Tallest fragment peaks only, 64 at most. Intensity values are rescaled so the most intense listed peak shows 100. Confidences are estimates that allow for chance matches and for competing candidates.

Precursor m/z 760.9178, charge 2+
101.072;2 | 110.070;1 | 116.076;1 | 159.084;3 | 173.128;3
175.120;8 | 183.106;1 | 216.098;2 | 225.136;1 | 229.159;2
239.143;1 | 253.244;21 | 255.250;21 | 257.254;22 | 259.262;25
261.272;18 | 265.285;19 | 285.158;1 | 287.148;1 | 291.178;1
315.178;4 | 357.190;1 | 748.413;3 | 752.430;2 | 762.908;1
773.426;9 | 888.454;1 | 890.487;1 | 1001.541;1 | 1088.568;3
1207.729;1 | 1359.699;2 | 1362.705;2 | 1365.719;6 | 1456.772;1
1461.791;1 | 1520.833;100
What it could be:
- (tmtpro)-QSLDAASQQLR (confidence 90%)
Modified residues: a TMTpro tag on the N-terminus | Formula: C57[13C]7H110N18[15N]2O22 | Calculated mass: 1519.8279 Da | Backbone bonds with an ion: 6 of 10 | From protein: Mitotic spindle assembly checkpoint protein MAD1 (MAD1L1, Q80YF0) | Order taken from the database: S7-L10
Peaks accounted for: {"imm Q": 101.07, "y1": 175.12, "b4": 748.41, "y7": 773.43, "y8": 888.45, "b6": 890.49, "y9": 1001.54, "y10": 1088.57, "precursor": 1520.83}

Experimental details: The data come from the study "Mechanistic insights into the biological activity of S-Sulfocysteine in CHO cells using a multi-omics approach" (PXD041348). The sample was sourced from Cricetulus griseus. Peptides were generated by digestion with trypsin. Recorded on timsTOF Pro.